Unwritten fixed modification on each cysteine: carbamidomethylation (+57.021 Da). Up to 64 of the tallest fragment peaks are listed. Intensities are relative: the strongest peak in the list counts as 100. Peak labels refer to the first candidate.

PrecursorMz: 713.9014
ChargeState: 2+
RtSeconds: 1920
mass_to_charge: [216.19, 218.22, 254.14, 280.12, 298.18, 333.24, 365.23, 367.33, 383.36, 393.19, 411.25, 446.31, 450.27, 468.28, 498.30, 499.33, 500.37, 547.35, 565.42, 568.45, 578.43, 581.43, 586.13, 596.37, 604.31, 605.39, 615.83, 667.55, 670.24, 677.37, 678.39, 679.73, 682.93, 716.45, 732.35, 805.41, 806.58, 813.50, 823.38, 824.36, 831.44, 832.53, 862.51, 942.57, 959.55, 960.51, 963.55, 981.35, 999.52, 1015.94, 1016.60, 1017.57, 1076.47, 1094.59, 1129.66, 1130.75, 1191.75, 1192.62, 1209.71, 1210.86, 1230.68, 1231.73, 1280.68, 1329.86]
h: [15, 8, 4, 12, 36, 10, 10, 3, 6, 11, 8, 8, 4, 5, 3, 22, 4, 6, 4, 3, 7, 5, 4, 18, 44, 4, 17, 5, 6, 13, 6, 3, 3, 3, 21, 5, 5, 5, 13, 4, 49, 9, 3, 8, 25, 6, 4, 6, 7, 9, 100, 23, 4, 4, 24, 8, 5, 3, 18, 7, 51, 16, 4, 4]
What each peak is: {"218.22": "y2", "333.24": "y3", "446.31": "y4", "547.35": "y5", "604.31": "y6", "732.35": "y7", "831.44": "y8", "959.55": "y9", "1016.60": "y10", "1129.66": "y11", "565.42": "y11(2+)", "1230.68": "y12", "615.83": "y12(2+)", "1329.86": "y13", "298.18": "b3", "411.25": "b4", "468.28": "b5", "596.37": "b6", "823.38": "b8", "1094.59": "b11", "1209.71": "b12", "1280.68": "b13", "813.50": "y8-H2O", "942.57": "y9-NH3", "999.52": "y10-NH3", "280.12": "b3-H2O", "393.19": "b4-H2O", "450.27": "b5-H2O", "578.43": "b6-H2O", "677.37": "b7-H2O", "805.41": "b8-H2O", "862.51": "b9-H2O", "963.55": "b10-H2O", "1191.75": "b12-H2O", "383.36": "a4", "568.45": "a6", "605.39": "y6 M+1", "824.36": "b8 M+1", "832.53": "y8 M+1", "960.51": "y9 M+1", "1017.57": "y10 M+1", "1130.75": "y11 M+1", "1210.86": "b12 M+1", "1231.73": "y12 M+1"}
Peptide: PVTLGQVQGTLDAK
Match probability: 0.99
Modified residues: none | Molecular formula: C62H107N17O21 | Precursor mass error: +3.9 ppm | Backbone bonds with an ion: 13 of 13 | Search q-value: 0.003 | Measured neutral mass: 1425.788 Da

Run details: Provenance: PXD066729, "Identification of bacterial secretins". The sample: organism: Myxococcus xanthus; strain: DK1622; material: cell envelope. Peptides were generated by digestion with trypsin. Acquisition details: instrument LTQ Orbitrap Elite, fragmentation CID. Fragment tolerance: 0.5 m/z.